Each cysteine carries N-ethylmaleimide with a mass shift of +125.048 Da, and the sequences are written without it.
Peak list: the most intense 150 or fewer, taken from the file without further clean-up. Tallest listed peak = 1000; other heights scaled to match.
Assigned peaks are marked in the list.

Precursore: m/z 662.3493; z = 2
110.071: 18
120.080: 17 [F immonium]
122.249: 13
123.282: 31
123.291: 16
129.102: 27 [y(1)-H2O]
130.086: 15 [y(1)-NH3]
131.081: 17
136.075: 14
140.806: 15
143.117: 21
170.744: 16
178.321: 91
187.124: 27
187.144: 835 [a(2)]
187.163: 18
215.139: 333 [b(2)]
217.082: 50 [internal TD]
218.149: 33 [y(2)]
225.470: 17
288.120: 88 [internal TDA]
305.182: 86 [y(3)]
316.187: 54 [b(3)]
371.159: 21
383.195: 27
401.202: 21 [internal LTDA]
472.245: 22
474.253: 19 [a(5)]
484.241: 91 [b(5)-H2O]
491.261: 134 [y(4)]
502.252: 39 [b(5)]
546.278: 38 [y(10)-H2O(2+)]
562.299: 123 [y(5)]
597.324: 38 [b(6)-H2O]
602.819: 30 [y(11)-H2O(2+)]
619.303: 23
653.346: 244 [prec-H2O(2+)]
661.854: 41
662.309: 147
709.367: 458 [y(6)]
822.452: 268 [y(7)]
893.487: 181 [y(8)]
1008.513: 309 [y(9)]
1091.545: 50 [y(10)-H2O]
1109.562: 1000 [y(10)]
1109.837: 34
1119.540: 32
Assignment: TLTDAIFAWSAK 99%
Elemental formula: C62H94N14O18 | Precursor error: -2.3 ppm | Explained intensity: 87% | Bond coverage: 9 of 11 | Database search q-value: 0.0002 | Order taken from the database: T1-L2, A11-K12

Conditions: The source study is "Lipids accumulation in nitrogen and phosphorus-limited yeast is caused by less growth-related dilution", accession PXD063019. Species in the dataset: Yarrowia lipolytica and Rhodotorula toruloides. Conditions of this sample: strain: IFO0880; material: cells; method: label-free data-dependent acquisition, Orbitrap Fusion Lumos. The digesting enzyme was trypsin. The fragments were produced by HCD.